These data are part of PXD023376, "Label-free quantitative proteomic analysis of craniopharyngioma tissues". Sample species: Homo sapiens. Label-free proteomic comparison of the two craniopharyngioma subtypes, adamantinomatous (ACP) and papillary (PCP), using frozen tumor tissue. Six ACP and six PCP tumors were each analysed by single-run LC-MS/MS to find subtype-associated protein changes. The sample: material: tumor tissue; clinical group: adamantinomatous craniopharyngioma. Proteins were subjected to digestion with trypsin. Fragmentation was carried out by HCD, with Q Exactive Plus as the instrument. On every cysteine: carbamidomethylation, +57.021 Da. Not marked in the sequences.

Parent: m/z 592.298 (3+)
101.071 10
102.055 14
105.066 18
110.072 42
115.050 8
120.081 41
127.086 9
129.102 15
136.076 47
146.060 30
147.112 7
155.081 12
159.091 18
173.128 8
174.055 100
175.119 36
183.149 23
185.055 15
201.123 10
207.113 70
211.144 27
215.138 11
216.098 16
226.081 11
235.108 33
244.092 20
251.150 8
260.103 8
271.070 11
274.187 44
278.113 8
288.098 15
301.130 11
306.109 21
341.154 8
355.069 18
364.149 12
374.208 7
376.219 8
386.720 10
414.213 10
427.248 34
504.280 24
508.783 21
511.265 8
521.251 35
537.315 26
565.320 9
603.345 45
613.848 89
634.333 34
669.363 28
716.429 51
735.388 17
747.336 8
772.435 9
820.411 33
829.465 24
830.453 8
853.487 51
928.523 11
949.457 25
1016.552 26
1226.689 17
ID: SW(+31.99)NEPLYHLVTEVR
Est. probability: 90%
Next best: none close
Chemical formula: C80H119N21O25
Intensity explained: 55%
Bond coverage: 10 of 13
Protein: Prolactin (PRL, P01236)
Residues: 118-131
Taxon: Homo sapiens
Residues the ladder does not order: S1-W2, N3-E4, T11-E12
Ions assigned: 102.055 is imm(E), 110.072 is imm(H), 136.076 is imm(Y), 159.091 is imm(W), 173.128 is internal VT-CO, 175.119 is y1, 183.149 is internal PL-CO, 201.123 is internal VT, 211.144 is internal PL, 216.098 is internal NE-CO, 226.081 is internal NE-H2O, 244.092 is internal NE, 251.150 is internal HL, 274.187 is y2, 278.113 is a2, 288.098 is b2-H2O, 301.130 is internal YH, 306.109 is b2, 374.208 is internal PLY, 414.213 is internal LYH, 427.248 is y7^2, 504.280 is y4, 508.783 is y8^2, 511.265 is internal PLYH, 565.320 is y9^2, 603.345 is y5, 613.848 is y10^2, 669.363 is y11-H2O^2, 716.429 is y6, 735.388 is y12^2, 853.487 is y7, 1016.552 is y8, 1226.689 is y10